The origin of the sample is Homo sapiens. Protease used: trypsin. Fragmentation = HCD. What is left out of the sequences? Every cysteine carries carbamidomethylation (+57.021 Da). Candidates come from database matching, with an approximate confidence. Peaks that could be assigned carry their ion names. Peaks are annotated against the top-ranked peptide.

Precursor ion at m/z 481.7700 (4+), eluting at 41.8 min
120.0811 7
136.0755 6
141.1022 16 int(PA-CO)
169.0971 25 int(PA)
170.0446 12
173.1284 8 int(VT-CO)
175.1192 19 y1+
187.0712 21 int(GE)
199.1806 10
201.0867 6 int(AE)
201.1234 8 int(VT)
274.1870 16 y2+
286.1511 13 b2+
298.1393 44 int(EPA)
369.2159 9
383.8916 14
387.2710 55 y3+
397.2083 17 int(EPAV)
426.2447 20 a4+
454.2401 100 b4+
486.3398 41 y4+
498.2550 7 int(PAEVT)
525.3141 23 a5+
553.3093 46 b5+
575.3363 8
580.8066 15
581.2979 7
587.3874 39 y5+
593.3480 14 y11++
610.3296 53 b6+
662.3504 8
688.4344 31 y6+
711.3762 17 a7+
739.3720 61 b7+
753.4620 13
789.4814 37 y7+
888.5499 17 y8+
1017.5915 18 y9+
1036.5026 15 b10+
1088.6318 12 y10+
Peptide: REPAVGEPAEVTTTVLVR
Match confidence: 0.99
Lower-ranked matches: none in contention
Formula: C83H142N24O28
Mass error: +4.3 ppm
Explained intensity: 88%
Cleavages seen: 15 of 17
Source protein: Intercellular adhesion molecule 1 (ICAM1, P05362)
Residues: 159-176
Species: Homo sapiens
Observed mass: 1923.051 Da
Order taken from the database: R1-E2, P3-A4